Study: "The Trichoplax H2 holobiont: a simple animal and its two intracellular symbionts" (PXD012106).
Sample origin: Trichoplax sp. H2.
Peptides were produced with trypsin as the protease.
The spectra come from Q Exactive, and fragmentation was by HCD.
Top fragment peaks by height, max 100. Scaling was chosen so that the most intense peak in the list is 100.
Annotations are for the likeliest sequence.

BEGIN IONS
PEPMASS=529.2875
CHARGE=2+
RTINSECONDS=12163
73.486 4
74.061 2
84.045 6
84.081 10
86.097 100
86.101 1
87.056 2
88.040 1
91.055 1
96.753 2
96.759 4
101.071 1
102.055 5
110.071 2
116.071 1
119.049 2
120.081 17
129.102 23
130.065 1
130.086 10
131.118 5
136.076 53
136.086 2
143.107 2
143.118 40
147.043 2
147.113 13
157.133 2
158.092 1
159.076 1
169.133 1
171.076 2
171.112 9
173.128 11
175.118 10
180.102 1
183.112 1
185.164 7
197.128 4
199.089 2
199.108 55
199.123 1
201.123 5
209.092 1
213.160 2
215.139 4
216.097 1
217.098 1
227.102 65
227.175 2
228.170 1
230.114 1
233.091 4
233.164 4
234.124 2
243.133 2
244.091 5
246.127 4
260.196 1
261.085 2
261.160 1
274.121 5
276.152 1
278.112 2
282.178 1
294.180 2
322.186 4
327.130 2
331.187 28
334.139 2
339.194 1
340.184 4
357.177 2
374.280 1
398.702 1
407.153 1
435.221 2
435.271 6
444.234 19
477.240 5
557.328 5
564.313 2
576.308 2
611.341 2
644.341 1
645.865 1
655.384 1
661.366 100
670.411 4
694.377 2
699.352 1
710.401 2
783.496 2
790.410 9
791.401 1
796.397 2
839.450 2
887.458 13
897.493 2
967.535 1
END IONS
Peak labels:
- 175.118: y1+
- 322.186: y2+
- 435.271: y3+
- 564.313: y4+
- 661.366: y5+
- 331.187: y5++
- 790.410: y6+
- 887.458: y7+
- 444.234: y7++
- 171.112: b2+
- 158.092: y1-NH3+
- 644.341: y5-NH3+
- 143.118: a2+
- 199.108: internal PE-CO
- 209.092: internal PE-H2O
- 215.139: internal EL-CO
- 227.102: internal PE
- 233.164: internal LF-CO
- 243.133: internal EL
- 261.160: internal LF
- 340.184: internal LPE
- 84.045: E-H2O immonium
- 86.097: L/I immonium
- 102.055: E immonium
- 120.081: F immonium
Match: GLPEPELFR
Confidence in the match: 99%
Mods: none
Elemental formula: C49H76N12O14
Intensity explained: 65%
Cleavages seen: 7 of 8
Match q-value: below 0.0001
Protein: Choline/carnitine acyltransferase domain-containing protein (TRIADDRAFT_33379, B3SCI6)
Protein positions: 519-527
Residues the ladder does not order: G1-L2